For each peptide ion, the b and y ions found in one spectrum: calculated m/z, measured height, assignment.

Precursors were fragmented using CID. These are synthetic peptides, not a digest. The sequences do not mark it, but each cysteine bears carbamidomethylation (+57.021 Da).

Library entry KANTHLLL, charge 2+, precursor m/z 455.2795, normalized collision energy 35
245.186  13 = y2 | 276.648  2 = b5^2+ | 333.190  23 = b6^2+ | 358.270  3 = y3 | 389.732  100 = b7^2+ | 391.232  1 = y7^2+ | 415.230  2 = b4 | 495.329  1 = y4 | 552.289  10 = b5 | 596.377  1 = y5
665.373  25 = b6 | 710.420  1 = y6 | 778.457  3 = b7 | 781.457  5 = y7

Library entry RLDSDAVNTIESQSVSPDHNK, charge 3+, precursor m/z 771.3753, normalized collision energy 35
261.156  5 = y2 | 270.192  3 = b2 | 379.196  5 = b7^2+ | 385.219  5 = b3 | 398.215  19 = y3 | 398.701  5 = y7^2+ | 436.217  8 = b8^2+ | 442.217  8 = y8^2+ | 472.251  8 = b4 | 486.741  41 = b9^2+
506.246  14 = y9^2+ | 513.242  19 = y4 | 543.283  14 = b10^2+ | 549.762  16 = y10^2+ | 587.278  27 = b5 | 607.804  19 = b11^2+ | 610.294  49 = y5 | 614.284  11 = y11^2+ | 651.320  19 = b12^2+ | 658.315  35 = b6
670.826  22 = y12^2+ | 697.326  65 = y6 | 715.350  14 = b13^2+ | 721.350  14 = y13^2+ | 757.384  65 = b7 | 758.866  100 = b14^2+ | 778.371  5 = y14^2+ | 796.395  30 = y7 | 808.400  5 = b15^2+ | 827.905  16 = y15^2+
851.916  19 = b16^2+ | 863.424  16 = y16^2+ | 871.427  32 = b8 | 883.427  49 = y8 | 900.442  11 = b17^2+ | 920.937  3 = y17^2+ | 957.956  11 = b18^2+ | 964.453  19 = y18^2+ | 972.474  27 = b9 | 1011.485  22 = y9
1021.967  3 = y19^2+ | 1026.485  27 = b19^2+ | 1078.509  5 = y20^2+ | 1083.506  38 = b20^2+ | 1085.559  35 = b10 | 1098.517  38 = y10 | 1214.601  24 = b11 | 1227.560  27 = y11 | 1301.633  3 = b12 | 1340.644  5 = y12
1429.692  5 = b13

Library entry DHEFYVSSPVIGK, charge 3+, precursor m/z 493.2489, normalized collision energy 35
204.134  4 = y2 | 257.173  12 = y5^2+ | 300.689  8 = y6^2+ | 317.218  3 = y3 | 344.205  29 = y7^2+ | 346.637  4 = b5^2+ | 382.136  24 = b3 | 393.740  10 = y8^2+ | 396.172  74 = b6^2+ | 416.287  3 = y4
439.688  29 = b7^2+ | 475.271  10 = y9^2+ | 483.204  9 = b8^2+ | 513.340  48 = y5 | 529.204  5 = b4 | 581.264  5 = b10^2+ | 600.372  25 = y6 | 637.806  5 = b11^2+ | 687.404  100 = y7 | 692.267  63 = b5
786.472  4 = y8 | 791.336  25 = b6 | 878.368  3 = b7 | 965.400  2 = b8

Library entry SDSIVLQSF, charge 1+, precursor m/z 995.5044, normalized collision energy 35
290.098  1 = b3 | 381.177  9 = y3 | 403.182  7 = b4 | 494.261  27 = y4 | 502.251  34 = b5 | 593.329  17 = y5 | 615.335  59 = b6 | 706.413  3 = y6 | 743.393  75 = b7 | 793.445  5 = y7
830.425  100 = b8

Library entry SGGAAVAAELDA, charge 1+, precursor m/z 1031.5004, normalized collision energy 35
344.156  1 = b5 | 443.225  7 = b6 | 514.262  10 = b7 | 585.299  14 = b8 | 589.283  10 = y6 | 688.351  6 = y7 | 714.342  52 = b9 | 759.388  2 = y8 | 827.426  100 = b10 | 830.425  1 = y9
942.453  91 = b11 | 944.468  1 = y11

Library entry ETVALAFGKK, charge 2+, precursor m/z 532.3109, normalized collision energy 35
231.098  7 = b2 | 330.166  4 = b3 | 332.229  14 = y3 | 367.732  14 = y7^2+ | 401.203  7 = b4 | 417.266  36 = y8^2+ | 467.790  29 = y9^2+ | 479.298  39 = y4 | 514.287  21 = b5 | 550.335  100 = y5
663.419  61 = y6 | 734.456  71 = y7 | 833.524  36 = y8 | 917.509  7 = b9

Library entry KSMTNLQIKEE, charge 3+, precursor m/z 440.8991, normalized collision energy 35
148.060  7 = y1 | 216.134  1 = b2 | 259.645  10 = y4^2+ | 277.103  5 = y2 | 281.636  1 = b5^2+ | 323.674  40 = y5^2+ | 338.178  38 = b6^2+ | 347.175  10 = b3 | 380.216  22 = y6^2+ | 402.208  61 = b7^2+
405.198  25 = y3 | 448.222  3 = b4 | 458.750  13 = b8^2+ | 487.761  3 = y8^2+ | 518.282  100 = y4 | 522.797  3 = b9^2+ | 553.282  1 = y9^2+ | 562.265  42 = b5 | 587.318  24 = b10^2+ | 596.798  4 = y10^2+
646.341  43 = y5 | 675.349  21 = b6 | 803.408  7 = b7

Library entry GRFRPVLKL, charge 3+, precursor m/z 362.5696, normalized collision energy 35
132.102  5 = y1 | 214.130  1 = b2 | 285.205  2 = y5^2+ | 413.756  24 = b7^2+ | 436.789  2 = y7^2+ | 477.803  100 = b8^2+ | 569.402  2 = y5

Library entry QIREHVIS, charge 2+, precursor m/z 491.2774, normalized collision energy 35
219.134  9 = y2 | 332.680  9 = b5^2+ | 382.214  74 = b6^2+ | 427.248  2 = y7^2+ | 438.756  100 = b7^2+ | 455.261  1 = y4 | 527.294  1 = b4 | 664.353  10 = b5 | 740.405  2 = y6 | 763.421  22 = b6

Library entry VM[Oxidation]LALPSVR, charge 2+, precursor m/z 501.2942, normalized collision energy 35
175.119  2 = y1 | 229.640  2 = y4^2+ | 247.111  29 = b2 | 360.195  23 = b3 | 361.219  4 = y3 | 431.232  18 = b4 | 451.760  17 = y8^2+ | 458.272  67 = y4 | 544.316  30 = b5 | 571.356  33 = y5
641.369  1 = b6 | 642.393  49 = y6 | 755.477  100 = y7 | 827.470  1 = b8